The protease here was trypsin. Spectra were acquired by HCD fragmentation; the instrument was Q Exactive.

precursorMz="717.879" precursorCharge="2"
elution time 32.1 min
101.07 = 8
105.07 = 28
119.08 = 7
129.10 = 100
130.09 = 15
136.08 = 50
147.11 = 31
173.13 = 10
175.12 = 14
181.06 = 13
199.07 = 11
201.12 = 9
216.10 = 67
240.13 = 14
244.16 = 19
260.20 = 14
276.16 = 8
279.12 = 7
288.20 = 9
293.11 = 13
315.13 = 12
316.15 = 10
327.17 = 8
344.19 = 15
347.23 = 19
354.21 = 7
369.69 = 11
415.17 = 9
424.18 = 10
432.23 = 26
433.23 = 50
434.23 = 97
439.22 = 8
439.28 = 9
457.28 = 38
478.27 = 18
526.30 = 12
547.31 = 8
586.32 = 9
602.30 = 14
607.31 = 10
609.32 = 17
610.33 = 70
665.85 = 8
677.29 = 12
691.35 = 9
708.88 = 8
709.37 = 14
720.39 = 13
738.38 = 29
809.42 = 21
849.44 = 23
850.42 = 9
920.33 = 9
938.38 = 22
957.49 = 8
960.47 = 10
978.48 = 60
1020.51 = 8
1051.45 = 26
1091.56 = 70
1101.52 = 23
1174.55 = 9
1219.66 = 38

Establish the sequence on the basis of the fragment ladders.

The uncharged mass of the precursor at m/z 717.879 (2+) is 1433.743 Da.

y series, read from the C-terminus, beginning at water plus a proton (19.018):
y1 147.11: +128.09 = K
y2 260.20: +113.09 = L/I
y3 347.23: +87.03 = S
y4 478.27: +131.04 = M
y5 607.31: +129.04 = E
y6 720.39: +113.08 = L/I
y7 849.44: +129.05 = E
y8 978.48: +129.04 = E
y9 1091.56: +113.08 = L/I
y10 1219.66: +128.10 = K
Gap from the last y ion to MH+: 215.09 = possibly N + T, or Q + S (order not shown)

For the b series, read from the N-terminus and start from a proton (1.007):
b2 216.10: +215.09 = possibly N + T, or Q + S (order not shown)
b3 344.19: +128.09 = K
b4 457.28: +113.09 = L/I
b5 586.32: +129.04 = E
b? 957.49: +371.17 = a stretch that the mass alone does not identify

Sequence with mass gaps: <gap 215.09>KLEELEMSLK. Mass does not tell L from I, so L stands for either.

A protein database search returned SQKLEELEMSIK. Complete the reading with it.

215.09 Da is SQ, whose residues add up to 215.091.
Peptide mass: 1433.744 Da (calculated).

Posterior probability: 99%
Peak annotations: y1 (147.11); y2 (260.20); y3 (347.23); y4 (478.27); y5 (607.31); y6 (720.39); y7 (849.44); y8 (978.48); y9 (1091.56); y10 (1219.66); y10²⁺ (610.33); b2 (216.10); b3 (344.19); b4 (457.28); b5 (586.32); b8 (957.49); y1-H2O (129.10); y1-NH3 (130.09); y8-H2O (960.47); y11-NH3²⁺ (665.85); b2-NH3 (199.07); b3-NH3 (327.17); prec-H2O²⁺ (708.88); internal-SI-CO (173.13); internal-SI (201.12); immonium Q (101.07); prec-H2O²⁺ iso1 (709.37)